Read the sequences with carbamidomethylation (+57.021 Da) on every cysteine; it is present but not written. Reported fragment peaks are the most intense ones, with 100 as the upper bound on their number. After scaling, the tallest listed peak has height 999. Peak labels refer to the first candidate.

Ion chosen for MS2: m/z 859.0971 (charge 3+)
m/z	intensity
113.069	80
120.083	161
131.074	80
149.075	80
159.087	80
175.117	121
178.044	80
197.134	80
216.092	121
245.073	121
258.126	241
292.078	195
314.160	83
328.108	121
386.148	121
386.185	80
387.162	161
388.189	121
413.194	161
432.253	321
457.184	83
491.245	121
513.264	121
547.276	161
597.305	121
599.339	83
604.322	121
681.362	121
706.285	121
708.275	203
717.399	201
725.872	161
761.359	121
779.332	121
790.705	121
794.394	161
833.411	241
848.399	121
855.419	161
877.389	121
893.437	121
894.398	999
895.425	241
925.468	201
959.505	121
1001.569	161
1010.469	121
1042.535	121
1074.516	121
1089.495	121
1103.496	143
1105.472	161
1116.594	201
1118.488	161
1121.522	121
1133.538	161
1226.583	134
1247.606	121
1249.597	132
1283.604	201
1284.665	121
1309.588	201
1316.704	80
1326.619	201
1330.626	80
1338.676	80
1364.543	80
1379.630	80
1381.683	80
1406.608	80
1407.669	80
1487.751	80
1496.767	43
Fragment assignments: {"175.117": "y1 +R", "491.245": "y4 +MNA", "604.322": "y5 +I", "717.399": "y6 +I", "1001.569": "y9 +NGI", "1116.594": "y10 +D", "1316.704": "y12 +SI", "833.411": "y15^2+ +DSF", "925.468": "y17^2+ +PS", "258.126": "b2 +AW", "893.437": "b9-NH3", "120.083": "Imm-F"}
Best match: AWNIAGLPSDSFSIDNGIIIMNAR (prob. 0.90)
Modifications: none | Elemental formula: C114H179N31O35S | Theoretical neutral mass: 2574.2901 Da | Mass error: -8.0 ppm | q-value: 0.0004 | Observed mass: 2574.269 Da | Residues whose order the peaks leave open: A1-W2, N3-L7, P8-S9, D10-F12, S13-I14, N16-I18, M21-A23

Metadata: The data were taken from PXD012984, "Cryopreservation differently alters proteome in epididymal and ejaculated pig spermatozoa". Source organism: Sus scrofa domesticus. The study compares the proteome of fresh and frozen-thawed boar spermatozoa taken from the cauda epididymis and from the ejaculate of the same boars, which differ in how well they survive freezing. Four sperm sources (fresh and frozen-thawed, epididymal and ejaculated) were quantified by SWATH with three technical replicates each. Recorded for this sample: material: spermatozoa. Enzyme used for proteolysis: trypsin. Instrument for these spectra: TripleTOF 5600.